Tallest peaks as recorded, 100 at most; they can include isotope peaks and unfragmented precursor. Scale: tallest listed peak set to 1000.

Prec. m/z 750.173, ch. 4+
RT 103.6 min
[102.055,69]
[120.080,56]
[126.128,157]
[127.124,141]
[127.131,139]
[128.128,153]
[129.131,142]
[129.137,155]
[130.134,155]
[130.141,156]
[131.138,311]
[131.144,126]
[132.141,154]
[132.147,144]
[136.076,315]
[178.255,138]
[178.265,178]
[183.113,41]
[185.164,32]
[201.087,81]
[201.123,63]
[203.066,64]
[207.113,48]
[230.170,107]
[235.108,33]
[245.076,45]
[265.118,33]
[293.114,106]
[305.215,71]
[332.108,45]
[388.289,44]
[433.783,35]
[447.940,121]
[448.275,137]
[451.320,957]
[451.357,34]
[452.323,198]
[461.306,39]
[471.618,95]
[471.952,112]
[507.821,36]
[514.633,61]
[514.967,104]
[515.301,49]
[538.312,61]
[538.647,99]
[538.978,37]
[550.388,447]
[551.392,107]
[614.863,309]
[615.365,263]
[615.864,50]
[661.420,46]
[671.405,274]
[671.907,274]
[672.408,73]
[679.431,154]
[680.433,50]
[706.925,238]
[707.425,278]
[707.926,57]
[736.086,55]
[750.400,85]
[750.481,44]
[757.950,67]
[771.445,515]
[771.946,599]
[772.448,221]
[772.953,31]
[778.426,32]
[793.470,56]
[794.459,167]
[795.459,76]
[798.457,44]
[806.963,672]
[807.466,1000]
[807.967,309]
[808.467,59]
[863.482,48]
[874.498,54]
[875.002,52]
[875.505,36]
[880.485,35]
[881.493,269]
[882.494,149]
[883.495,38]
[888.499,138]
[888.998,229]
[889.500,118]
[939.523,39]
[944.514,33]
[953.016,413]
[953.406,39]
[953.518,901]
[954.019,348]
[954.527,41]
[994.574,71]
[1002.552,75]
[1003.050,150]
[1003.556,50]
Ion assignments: 451.320 y1, 550.388 y2, 679.431 y3, 794.459 y4, 881.493 y5, 994.574 y6, 433.783 b2^2+, 614.863 b5^2+, 671.405 b6^2+, 706.925 b7^2+, 771.445 b8^2+, 806.963 b9^2+, 888.499 b10^2+, 953.016 b11^2+, 1002.552 b12^2+, 661.420 y3-H2O, 863.482 y5-H2O, 798.457 b9-NH3^2+, 183.113 int LS-H2O, 201.087 int AE, 201.123 int LS, 203.066 int SD, 207.113 int FS-CO, 235.108 int FS, 245.076 int DE, 265.118 int YE-CO, 293.114 int YE, 332.108 int SDE, 102.055 imm. E, 120.080 imm. F, 136.076 imm. Y, 305.215 intact tag, 126.128 reporter, 127.124 reporter, 127.131 reporter, 128.128 reporter, 129.131 reporter, 129.137 reporter, 130.134 reporter, 130.141 reporter, 131.138 reporter, 131.144 reporter, 132.141 reporter, 132.147 reporter, 452.323 y1 M+1, 551.392 y2 M+1, 615.365 b5^2+ M+1, 615.864 b5^2+ M+2, 671.907 b6^2+ M+1, 672.408 b6^2+ M+2, 680.433 y3 M+1, 707.425 b7^2+ M+1, 707.926 b7^2+ M+2, 771.946 b8^2+ M+1, 772.448 b8^2+ M+2, 772.953 b8^2+ M+3, 795.459 y4 M+1, 807.466 b9^2+ M+1, 807.967 b9^2+ M+2, 808.467 b9^2+ M+3, 882.494 y5 M+1, 883.495 y5 M+2, 888.998 b10^2+ M+1, 889.500 b10^2+ M+2, 953.518 b11^2+ M+1, 954.019 b11^2+ M+2, 954.527 b11^2+ M+3, 1003.050 b12^2+ M+1, 1003.556 b12^2+ M+2
Top candidate: [TMTpro]-EK[TMTpro]FSQLAEAYEVLSDEVK[TMTpro]
P(correct): 99%
Runners-up: nothing close
Modifications: a TMTpro tag on the N-terminus, a TMTpro tag on K2 and a TMTpro tag on K18
Share of listed intensity explained: 87%
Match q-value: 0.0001
Protein's organism: Mus musculus

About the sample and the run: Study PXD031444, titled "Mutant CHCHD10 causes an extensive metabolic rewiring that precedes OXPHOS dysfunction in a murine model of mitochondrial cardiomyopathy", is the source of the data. Origin (species): Mus musculus. The sample: material: heart. Proteins were cut into peptides with trypsin. The fragmentation method was HCD, and the measurements were made on Orbitrap Fusion Lumos.